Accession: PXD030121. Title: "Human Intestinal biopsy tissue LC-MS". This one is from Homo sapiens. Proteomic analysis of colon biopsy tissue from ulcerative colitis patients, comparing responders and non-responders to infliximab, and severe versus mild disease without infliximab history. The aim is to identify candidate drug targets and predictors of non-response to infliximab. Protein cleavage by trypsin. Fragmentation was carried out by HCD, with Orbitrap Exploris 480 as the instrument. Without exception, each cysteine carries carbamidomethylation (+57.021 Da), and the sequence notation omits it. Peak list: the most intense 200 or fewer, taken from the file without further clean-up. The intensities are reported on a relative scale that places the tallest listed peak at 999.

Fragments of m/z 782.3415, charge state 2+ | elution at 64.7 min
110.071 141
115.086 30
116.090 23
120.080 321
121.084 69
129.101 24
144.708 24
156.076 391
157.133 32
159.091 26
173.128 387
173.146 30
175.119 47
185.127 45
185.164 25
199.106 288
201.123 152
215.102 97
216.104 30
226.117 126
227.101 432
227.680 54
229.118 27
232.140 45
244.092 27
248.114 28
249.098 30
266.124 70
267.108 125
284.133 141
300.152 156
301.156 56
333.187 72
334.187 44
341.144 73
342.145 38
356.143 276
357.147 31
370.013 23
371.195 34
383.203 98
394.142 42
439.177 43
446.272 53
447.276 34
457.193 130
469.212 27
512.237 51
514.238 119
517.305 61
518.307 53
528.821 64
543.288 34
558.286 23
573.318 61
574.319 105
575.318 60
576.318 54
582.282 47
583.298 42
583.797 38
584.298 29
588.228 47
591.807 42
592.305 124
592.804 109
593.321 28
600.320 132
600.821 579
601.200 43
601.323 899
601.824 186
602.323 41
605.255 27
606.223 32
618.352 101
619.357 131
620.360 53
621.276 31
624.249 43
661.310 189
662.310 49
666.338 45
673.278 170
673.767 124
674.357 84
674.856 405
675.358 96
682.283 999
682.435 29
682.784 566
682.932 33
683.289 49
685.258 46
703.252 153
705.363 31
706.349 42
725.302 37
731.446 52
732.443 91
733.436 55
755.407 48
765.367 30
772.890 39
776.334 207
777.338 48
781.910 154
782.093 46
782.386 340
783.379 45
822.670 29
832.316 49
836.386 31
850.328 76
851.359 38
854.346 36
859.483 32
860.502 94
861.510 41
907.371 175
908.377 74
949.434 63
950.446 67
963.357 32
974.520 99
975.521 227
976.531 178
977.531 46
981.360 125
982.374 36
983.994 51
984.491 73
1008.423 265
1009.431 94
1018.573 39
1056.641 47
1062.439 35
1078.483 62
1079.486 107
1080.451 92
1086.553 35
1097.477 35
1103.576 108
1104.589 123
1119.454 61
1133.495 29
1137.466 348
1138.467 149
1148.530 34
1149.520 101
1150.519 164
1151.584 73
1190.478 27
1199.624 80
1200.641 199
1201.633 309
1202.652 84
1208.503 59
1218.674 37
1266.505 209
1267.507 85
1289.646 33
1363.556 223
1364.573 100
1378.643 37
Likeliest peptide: SLPEETMDFMVQH (prob. 0.99)
Calculated mass: 1562.6745 Da
Mass error: -3.9 ppm
Intensity explained: 39%
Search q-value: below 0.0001
Protein's organism: Homo sapiens
Specificity: one end was not made by the enzyme
Residues whose order the peaks leave open: S1-L2
Fragment ions: 682.283: y(11)^2+ | 682.784: y(11)^2+ 13C | 156.076: y(1) | 173.128: a(2) | 1137.466: y(9) | 120.080: imm(F) | 356.143: PEE internal | 1008.423: y(8) | 1363.556: y(11) | 1266.505: y(10) | 776.334: y(6) | 661.310: y(5) | 907.371: y(7) | 673.278: y(11)-18^2+ | 703.252: PEETMD internal | 201.123: b(2) | 1138.467: y(9) 13C | 110.071: imm(H) | 284.133: y(2) | 457.193: PEET internal | 267.108: y(2)-17 | 673.767: y(11)-17^2+ | 514.238: y(4) | 383.203: y(3) | 1009.431: y(8) 13C | 1267.507: y(10) 13C | 908.377: y(7) 13C | 266.124: y(2)-18 | 121.084: imm(F) 13C | 1119.454: y(9)-18 | 683.289: y(11)^2+ 13C2 | 662.310: y(5) 13C | 777.338: y(6) 13C | 588.228: PEETM internal | 394.142: MDF internal | 357.147: PEE internal 13C